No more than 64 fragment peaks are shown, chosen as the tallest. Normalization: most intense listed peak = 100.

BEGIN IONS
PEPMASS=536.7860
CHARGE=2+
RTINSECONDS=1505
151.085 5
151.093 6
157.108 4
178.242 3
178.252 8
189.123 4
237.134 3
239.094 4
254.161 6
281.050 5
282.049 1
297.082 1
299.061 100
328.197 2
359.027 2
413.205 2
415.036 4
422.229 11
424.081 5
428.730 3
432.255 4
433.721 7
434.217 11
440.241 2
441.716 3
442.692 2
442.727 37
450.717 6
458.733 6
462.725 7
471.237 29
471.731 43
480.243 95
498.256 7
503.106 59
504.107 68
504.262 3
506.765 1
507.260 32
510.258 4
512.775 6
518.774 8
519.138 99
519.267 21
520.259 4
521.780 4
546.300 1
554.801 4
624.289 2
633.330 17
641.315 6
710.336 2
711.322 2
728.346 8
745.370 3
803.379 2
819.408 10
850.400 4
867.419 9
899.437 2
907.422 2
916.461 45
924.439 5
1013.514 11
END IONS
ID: RPWSNSRGL (99%)
Molecular formula: C46H73N17O13 | Theoretical neutral mass: 1071.5574 Da | Intensity explained: 27% | Protein match: CDC42 small effector protein 1 (CDC42SE1, Q9NRR8) | Protein's organism: Homo sapiens | Precursor neutral mass: 1071.557 Da | Order taken from the database: none
Marked peaks: {"189.12": "y2", "237.13": "b2-NH3", "254.16": "b2", "328.20": "y3-NH3", "422.23": "b3-H2O", "432.26": "y4", "433.72": "b7-H2O 2+", "434.22": "b7-NH3 2+", "440.24": "b3", "442.73": "b7 2+", "458.73": "y8 2+", "462.73": "b8-NH3 2+", "471.24": "b8 2+", "546.30": "y5", "624.29": "b5-NH3", "633.33": "y6", "641.32": "b5", "710.34": "b6-H2O", "711.32": "b6-NH3", "728.35": "b6", "819.41": "y7", "867.42": "b7-NH3", "899.44": "y8-NH3", "916.46": "y8", "924.44": "b8-NH3"}

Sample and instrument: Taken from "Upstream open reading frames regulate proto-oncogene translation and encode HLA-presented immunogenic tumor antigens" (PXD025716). Sample source (organism): Homo sapiens. Recorded for this sample: material: CD34-enriched hematopoietic progenitor cells from mobilized blood; clinical group: benign (no hematological malignancy); extract: HLA class I peptides (W6/32 immunoaffinity); method: nano-LC-MS/MS, Orbitrap Fusion Lumos, CID, positive. Protease digestion: not performed. Fragmentation was carried out by CID.